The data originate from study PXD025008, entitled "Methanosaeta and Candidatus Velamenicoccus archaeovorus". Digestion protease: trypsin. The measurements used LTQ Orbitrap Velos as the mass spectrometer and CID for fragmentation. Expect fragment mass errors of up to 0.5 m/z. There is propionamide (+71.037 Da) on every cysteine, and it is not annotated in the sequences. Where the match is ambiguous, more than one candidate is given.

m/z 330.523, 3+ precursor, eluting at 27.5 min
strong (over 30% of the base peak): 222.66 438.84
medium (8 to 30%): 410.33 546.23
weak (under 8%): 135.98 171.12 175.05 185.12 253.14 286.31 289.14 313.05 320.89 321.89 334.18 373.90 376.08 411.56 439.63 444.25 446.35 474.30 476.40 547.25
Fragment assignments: y3++ +IRR = 222.66; y6++ +YPD = 410.33; y7++ +G = 438.84; b2+ +IG = 171.12; b5+ +YPD = 546.23; Imm-Y = 135.98; b5+ 13C = 547.25
Best hit: IGYPDIRR
Assignment confidence: confident, 99%
PTMs: none | Molecular formula: C44H72N14O12 | Matched intensity: 90% | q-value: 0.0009